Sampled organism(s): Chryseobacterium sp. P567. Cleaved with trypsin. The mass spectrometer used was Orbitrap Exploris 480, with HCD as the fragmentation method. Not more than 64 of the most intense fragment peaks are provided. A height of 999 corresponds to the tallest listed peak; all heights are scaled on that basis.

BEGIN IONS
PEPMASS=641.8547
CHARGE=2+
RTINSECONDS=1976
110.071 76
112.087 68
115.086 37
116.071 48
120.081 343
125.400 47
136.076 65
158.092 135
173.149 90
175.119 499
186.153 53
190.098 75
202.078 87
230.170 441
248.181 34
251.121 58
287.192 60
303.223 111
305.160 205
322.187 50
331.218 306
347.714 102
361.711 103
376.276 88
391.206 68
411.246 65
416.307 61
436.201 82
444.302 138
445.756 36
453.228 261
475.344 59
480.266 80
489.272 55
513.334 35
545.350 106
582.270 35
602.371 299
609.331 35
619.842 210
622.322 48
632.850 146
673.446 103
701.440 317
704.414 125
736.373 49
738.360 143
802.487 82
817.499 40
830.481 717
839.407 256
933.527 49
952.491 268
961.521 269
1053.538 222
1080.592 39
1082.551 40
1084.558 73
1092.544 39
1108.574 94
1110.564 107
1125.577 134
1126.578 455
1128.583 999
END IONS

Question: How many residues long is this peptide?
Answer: 9 residues long.

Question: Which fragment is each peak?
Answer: 175.119: y1+ +R | 322.187: y2+ +F | 453.228: y3+ +M | 582.270: y4+ +E | 738.360: y6+ +GV | 839.407: y7+ +T | 952.491: y8+ +I | 331.218: b1+ +[TMT6plex]-T | 444.302: b2+ +I | 545.350: b3+ +T | 602.371: b4+ +G | 701.440: b5+ +V | 830.481: b6+ +E | 961.521: b7+ +M | 158.092: y1-NH3+ | 305.160: y2-NH3+ | 436.201: y3-NH3+ | 303.223: a1+ | 416.307: a2+ | 673.446: a5+ | 802.487: a6+ | 933.527: a7+ | 632.850: parent-H2O++ | 112.087: R-NH3 immonium | 120.081: F immonium | 230.170: tag ion

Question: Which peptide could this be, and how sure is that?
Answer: [TMT6plex]-TITGVEMFR
How sure: 99%

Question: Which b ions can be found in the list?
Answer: b1, b2, b3, b4, b5, b6 and b7.

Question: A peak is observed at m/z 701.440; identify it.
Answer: m/z 701.440 represents b5+, namely the first 5 residues (TITGV), charge 1+.